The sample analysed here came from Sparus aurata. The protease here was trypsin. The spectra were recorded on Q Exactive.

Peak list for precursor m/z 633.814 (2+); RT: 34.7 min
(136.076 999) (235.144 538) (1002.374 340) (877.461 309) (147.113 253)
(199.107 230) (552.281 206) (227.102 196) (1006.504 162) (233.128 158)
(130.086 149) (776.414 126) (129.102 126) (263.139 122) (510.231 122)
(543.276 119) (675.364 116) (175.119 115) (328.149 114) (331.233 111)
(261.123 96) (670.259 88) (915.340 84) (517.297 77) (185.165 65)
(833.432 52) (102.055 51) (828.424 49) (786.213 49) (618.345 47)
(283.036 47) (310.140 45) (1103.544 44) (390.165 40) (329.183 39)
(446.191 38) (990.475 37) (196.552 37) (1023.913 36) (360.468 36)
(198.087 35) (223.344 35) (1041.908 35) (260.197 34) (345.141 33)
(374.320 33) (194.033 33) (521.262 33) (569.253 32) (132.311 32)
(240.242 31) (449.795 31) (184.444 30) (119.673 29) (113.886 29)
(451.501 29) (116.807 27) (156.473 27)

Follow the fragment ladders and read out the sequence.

Precursor: m/z 633.814; charge: 2+; neutral mass: 1265.613 Da.

y ladder from the C-terminus, baseline water + proton = 19.018:
y1 147.113: +128.095 = K
y2 260.197: +113.084 = L/I
y3 331.233: +71.036 = A
y 517.297: +186.064 = a mass that would fit W, or A + D, or E + G
y 618.345: +101.048 = T
y 675.364: +57.019 = G
y 776.414: +101.050 = T
y 877.461: +101.047 = T
y 1006.504: +129.043 = E
Last y ion to MH+: 260.12 = a mass that would fit L/I + M(+15.99), or P + Y

b fragments, read from the N-terminus, starting with one proton (1.007):
b2 261.123: +260.116 = a mass that would fit L/I + M(+15.99), or P + Y
b3 390.165: +129.042 = E

What the steps support is [260.116]ETTGT[186.064]ALK; they leave the rest open. Leu and Ile weigh the same, so both are written L.

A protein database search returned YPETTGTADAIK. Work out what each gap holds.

260.116 Da is YP, whose residues add up to 260.116.
186.064 Da is AD, whose residues add up to 186.064.
Its calculated mass is 1265.614 Da, and the precursor gives 1265.613.

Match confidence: almost certain, 99%
Annotated peaks: 102.055: imm. E | 129.102: y1-H2O+ | 130.086: y1-NH3+ | 136.076: imm. Y | 147.113: y1+ | 199.107: internal-PE-CO | 227.102: internal-PE | 233.128: a2+ | 260.197: y2+ | 261.123: b2+ | 310.140: internal-PET-H2O | 328.149: internal-PET | 329.183: y7-H2O++ | 331.233: y3+ | 345.141: internal-GTAD | 390.165: b3+ | 517.297: y5+ | 543.276: y11-H2O++ | 552.281: y11++ | 618.345: y6+ | 675.364: y7+ | 776.414: y8+ | 877.461: y9+ | 1006.504: y10+